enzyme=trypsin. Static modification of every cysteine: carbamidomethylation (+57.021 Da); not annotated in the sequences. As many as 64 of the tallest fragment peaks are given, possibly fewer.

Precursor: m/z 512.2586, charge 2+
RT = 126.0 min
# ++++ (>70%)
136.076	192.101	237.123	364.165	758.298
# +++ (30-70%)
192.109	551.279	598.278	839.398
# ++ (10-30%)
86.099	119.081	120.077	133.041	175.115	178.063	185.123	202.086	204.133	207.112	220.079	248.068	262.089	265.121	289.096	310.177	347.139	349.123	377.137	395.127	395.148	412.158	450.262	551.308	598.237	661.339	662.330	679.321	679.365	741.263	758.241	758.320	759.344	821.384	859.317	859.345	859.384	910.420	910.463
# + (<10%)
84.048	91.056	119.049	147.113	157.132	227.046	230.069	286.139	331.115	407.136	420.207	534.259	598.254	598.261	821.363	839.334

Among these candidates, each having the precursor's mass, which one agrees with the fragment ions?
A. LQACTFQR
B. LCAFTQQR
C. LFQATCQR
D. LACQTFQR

LACQTFQR, candidate D. Matched b and y ions stand at 4 for A, 3 for B, 2 for C and 8 for D.

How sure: very strong
Fragment matches:
839.398 y6
551.279 y4
133.041 imm. C(cam)
679.365 y5
86.099 imm. L/I
910.420 y7
662.330 y5-NH3
450.262 y3
661.339 y5-H2O
185.123 b2
175.115 y1
84.048 imm. Q-NH3
534.259 y4-NH3
821.363 y6-H2O
157.132 a2
420.207 y6²⁺